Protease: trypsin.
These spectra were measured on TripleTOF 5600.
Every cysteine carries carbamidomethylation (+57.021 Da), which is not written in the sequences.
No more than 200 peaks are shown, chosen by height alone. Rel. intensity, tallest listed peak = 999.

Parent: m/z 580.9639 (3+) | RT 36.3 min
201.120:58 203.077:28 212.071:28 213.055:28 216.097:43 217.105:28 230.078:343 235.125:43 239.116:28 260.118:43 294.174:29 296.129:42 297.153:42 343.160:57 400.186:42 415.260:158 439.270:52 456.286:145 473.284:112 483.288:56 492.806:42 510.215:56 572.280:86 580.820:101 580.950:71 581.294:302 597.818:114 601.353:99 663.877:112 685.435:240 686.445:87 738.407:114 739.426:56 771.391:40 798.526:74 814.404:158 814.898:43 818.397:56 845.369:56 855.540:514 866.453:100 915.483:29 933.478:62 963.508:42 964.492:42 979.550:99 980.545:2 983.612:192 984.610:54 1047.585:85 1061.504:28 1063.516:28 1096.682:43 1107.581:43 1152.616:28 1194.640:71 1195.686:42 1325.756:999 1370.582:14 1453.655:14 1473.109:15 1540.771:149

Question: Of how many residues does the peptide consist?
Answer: Number of residues: 15.

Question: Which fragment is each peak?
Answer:
814.404,y14++
1540.771,y13+
738.407,y6+
597.818,y10++
473.284,y4+
866.453,y7+
601.353,y5+
979.550,y8+
1194.640,y10+
201.120,b2+
1107.581,y9+
980.545,y8+ iso1

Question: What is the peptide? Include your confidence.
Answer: ISSQMSQLQHQAQVR (99%)

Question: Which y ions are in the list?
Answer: y4, y5, y6, y7, y8, y9, y10, y13 and y14.